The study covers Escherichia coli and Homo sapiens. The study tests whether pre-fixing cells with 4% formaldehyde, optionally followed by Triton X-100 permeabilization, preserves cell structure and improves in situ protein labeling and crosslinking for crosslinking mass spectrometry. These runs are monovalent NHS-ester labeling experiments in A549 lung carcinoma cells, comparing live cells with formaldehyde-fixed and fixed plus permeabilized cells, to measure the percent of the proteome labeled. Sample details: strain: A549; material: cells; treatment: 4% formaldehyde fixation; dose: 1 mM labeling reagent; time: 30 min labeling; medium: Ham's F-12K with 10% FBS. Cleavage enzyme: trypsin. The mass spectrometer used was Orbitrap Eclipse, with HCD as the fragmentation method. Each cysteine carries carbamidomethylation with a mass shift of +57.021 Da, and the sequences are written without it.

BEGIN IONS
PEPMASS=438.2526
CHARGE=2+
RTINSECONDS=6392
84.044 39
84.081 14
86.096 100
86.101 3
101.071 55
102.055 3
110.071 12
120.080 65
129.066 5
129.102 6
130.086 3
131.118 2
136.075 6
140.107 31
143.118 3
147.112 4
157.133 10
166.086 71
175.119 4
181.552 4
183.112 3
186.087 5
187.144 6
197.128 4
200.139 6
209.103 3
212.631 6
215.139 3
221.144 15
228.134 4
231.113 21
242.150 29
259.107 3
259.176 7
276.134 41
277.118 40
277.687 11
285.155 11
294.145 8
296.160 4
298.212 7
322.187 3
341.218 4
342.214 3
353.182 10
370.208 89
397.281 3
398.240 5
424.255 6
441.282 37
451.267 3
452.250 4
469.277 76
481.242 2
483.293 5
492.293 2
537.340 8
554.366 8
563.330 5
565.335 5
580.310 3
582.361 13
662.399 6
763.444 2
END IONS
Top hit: K(+56.03)GQVIQF (75%); (+56.03)-KGQVIQF (10%); another sequence or form (15%)
Localization is not certain.
Precursor neutral mass: 874.491 Da
Assigned peaks (top candidate): immonium Q-NH3 = 84.04, immonium L/I = 86.10, immonium Q = 101.07, immonium F = 120.08, a1 = 157.13, y1 = 166.09, internal GQ = 186.09, internal QV-CO = 200.14, internal QV = 228.13, b2 = 242.15, y2-H2O = 276.13, y2-NH3 = 277.12, internal GQV = 285.16, y2 = 294.15, internal QVI = 341.22, a3 = 342.21, b3-NH3 = 353.18, b3 = 370.21, internal GQVI = 398.24, a4 = 441.28, b4-H2O = 451.27, b4-NH3 = 452.25, b4 = 469.28, a5 = 554.37, b5-NH3 = 565.34, b5 = 582.36